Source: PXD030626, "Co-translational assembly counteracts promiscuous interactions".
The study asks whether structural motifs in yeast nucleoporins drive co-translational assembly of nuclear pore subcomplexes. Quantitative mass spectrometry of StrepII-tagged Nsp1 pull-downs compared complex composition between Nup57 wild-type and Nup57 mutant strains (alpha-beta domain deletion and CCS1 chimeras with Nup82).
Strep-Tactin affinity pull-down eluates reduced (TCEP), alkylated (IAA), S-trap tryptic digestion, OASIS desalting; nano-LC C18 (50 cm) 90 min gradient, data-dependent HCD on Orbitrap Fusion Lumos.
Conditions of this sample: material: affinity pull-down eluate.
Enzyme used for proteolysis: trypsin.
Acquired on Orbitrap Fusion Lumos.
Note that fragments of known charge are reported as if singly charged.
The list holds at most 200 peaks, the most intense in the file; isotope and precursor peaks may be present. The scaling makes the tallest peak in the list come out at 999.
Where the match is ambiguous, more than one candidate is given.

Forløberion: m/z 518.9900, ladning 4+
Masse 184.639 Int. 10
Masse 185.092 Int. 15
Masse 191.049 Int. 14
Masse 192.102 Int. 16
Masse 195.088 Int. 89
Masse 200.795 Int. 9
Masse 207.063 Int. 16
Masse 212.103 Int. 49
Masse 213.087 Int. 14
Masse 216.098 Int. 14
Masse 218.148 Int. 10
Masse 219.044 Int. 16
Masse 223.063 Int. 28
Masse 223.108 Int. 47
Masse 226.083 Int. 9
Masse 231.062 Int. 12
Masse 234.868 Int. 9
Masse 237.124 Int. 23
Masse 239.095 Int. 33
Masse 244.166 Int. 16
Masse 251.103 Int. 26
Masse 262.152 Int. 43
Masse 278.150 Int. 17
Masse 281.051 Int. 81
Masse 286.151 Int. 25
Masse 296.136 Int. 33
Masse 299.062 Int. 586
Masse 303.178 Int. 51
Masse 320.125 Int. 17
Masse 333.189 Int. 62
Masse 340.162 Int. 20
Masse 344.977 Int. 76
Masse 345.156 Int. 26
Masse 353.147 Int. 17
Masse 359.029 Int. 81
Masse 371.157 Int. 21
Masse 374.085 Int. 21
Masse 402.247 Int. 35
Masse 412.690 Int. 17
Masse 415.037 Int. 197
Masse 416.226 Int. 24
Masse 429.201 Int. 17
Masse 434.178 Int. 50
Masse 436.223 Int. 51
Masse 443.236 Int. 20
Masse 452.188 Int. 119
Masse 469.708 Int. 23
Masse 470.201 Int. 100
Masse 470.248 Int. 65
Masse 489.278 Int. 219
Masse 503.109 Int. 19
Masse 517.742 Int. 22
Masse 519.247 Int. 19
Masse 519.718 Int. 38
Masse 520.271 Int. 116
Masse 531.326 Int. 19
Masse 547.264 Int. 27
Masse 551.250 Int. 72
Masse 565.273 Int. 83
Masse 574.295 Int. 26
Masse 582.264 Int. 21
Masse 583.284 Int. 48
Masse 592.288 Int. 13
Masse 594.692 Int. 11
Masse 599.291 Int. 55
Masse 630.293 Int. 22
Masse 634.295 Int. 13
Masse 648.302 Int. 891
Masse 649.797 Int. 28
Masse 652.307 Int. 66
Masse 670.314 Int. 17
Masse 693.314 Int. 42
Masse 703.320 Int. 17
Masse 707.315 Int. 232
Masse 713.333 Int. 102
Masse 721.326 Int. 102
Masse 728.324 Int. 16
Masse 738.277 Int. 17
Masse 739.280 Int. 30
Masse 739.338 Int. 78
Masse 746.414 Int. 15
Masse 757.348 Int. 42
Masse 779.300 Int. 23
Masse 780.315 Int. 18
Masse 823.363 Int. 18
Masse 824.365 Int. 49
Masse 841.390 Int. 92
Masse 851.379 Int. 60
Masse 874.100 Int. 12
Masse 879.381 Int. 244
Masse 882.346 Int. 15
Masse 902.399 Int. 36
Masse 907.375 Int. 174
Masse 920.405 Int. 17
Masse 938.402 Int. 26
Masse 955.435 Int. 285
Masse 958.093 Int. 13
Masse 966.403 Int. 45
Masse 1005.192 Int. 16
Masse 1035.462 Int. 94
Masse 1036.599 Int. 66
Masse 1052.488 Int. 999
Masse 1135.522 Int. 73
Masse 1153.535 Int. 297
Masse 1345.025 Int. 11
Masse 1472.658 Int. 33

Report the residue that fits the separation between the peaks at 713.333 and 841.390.
The spacing of 128.057 matches glutamine (Q), whose residue mass is 128.059.

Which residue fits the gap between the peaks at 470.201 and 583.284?
Spacing 113.083 -> leucine or isoleucine (L/I), residue mass 113.084.

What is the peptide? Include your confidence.
GHTSSISSYTPNQNEHASR
Probability correct: 99%
Also possible: none

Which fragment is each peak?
[(195.088, "b2"), (212.103, "int(PN)"), (223.108, "int(SY-CO)"), (251.103, "int(SY)"), (262.152, "y2"), (296.136, "b3"), (333.189, "y3"), (340.162, "int(PNQ)"), (412.690, "y7-NH3++"), (452.188, "b5-H2O"), (469.708, "y8-NH3++"), (470.201, "b5"), (470.248, "y4"), (565.273, "b6-H2O"), (582.264, "y5-NH3"), (583.284, "b6"), (599.291, "y5"), (649.797, "y11-H2O++"), (652.307, "b7-H2O"), (670.314, "b7"), (693.314, "y12-H2O++"), (713.333, "y6"), (739.338, "b8-H2O"), (757.348, "b8"), (824.365, "y7-NH3"), (841.390, "y7"), (902.399, "b9-H2O"), (920.405, "b9"), (938.402, "y8-NH3"), (955.435, "y8"), (1035.462, "y9-NH3"), (1052.488, "y9"), (1135.522, "y10-H2O"), (1153.535, "y10"), (1472.658, "y13-H2O")]

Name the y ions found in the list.
y2, y3, y4, y5, y6, y7, y8, y9 and y10.

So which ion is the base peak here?
m/z 1052.488 is identified as y9, representing the last 9 residues (PNQNEHASR), charge 1+.

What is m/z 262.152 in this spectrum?
Assignment for m/z 262.152: y2, i.e. the last 2 residues (SR), charge 1+.